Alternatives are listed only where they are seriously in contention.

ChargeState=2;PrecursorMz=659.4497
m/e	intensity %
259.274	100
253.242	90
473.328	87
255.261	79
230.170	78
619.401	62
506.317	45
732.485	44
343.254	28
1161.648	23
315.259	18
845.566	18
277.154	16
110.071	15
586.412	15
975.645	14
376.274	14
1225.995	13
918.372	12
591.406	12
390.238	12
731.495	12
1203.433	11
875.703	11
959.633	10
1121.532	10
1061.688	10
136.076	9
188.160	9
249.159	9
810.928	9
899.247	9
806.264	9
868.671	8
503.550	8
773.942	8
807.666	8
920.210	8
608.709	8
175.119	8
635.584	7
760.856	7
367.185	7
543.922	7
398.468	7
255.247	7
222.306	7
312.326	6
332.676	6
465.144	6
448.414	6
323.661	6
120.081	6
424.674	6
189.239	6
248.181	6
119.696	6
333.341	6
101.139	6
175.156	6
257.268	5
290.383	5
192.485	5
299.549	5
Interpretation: (+229.16)-LYIIIPK(+229.16)
P(correct): 0.50
Close rivals: (+229.16)-LYILIPK(+229.16) (0.50)
Annotation for the leading candidate:
- y2, 473.328
- tag ion, 230.170
- b3, 619.401
- b2, 506.317
- b4, 732.485
- b1, 343.254
- a1, 315.259
- b5, 845.566
- y3, 586.412
- y6, 975.645
- y1, 376.274
- a3, 591.406
- int(YII), 390.238
- imm(Y), 136.076

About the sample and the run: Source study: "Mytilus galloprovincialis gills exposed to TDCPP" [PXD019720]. Organism: Mytilus galloprovincialis. Cleaved with trypsin. The mass spectrometer used for acquisition was LTQ Orbitrap Elite.